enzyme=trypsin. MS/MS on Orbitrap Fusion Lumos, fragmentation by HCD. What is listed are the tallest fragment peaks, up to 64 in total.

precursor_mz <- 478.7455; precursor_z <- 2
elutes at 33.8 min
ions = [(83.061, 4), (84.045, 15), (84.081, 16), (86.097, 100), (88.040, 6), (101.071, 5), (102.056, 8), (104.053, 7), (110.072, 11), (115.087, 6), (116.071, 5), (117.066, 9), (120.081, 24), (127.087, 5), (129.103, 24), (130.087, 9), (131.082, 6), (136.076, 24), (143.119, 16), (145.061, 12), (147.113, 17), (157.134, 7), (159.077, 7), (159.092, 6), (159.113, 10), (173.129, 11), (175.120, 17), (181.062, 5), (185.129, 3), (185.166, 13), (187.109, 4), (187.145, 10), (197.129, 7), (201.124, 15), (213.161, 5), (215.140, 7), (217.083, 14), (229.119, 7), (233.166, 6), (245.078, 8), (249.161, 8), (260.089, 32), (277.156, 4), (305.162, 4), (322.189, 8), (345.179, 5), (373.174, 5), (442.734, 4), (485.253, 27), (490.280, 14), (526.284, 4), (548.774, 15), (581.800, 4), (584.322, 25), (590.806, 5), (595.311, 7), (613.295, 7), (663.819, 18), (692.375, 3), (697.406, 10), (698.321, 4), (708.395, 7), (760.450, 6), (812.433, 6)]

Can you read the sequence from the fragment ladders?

Precursor (2+) at m/z 478.7455: neutral mass 955.476 Da.

The y-ion series, read from the C-terminus, with a start of 19.018 (water plus a proton):
y1 175.120: +156.102 = R
y2 322.189: +147.069 = F
y3 485.253: +163.064 = Y
y4 584.322: +99.069 = V
y5 697.406: +113.084 = L/I
y6 812.433: +115.027 = D
Remainder from the last y ion to MH+: 144.05 = maybe G + S; order not shown

Series: b; read from: N-terminus; start: a proton (1.007):
b2 145.061: +144.054 = maybe G + S; order not shown
b3 260.089: +115.028 = D
b4 373.174: +113.085 = L/I

These singly charged ions give only part of the sequence: [144.054]DLVYFR. Read L as L or I.

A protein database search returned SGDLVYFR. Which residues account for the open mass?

144.054: SG, 144.053 by calculation
Whole peptide: calculated 955.476 Da, measured 955.476.

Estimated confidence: 0.99
Ion assignments: 175.120 y1; 322.189 y2; 485.253 y3; 584.322 y4; 697.406 y5; 812.433 y6; 145.061 b2; 260.089 b3; 373.174 b4; 305.162 y2-NH3; 117.066 a2; 345.179 a4; 185.166 int. LV-CO; 201.124 int. DL-CO; 213.161 int. LV; 229.119 int. DL; 86.097 imm L/I; 88.040 imm D; 120.081 imm F; 136.076 imm Y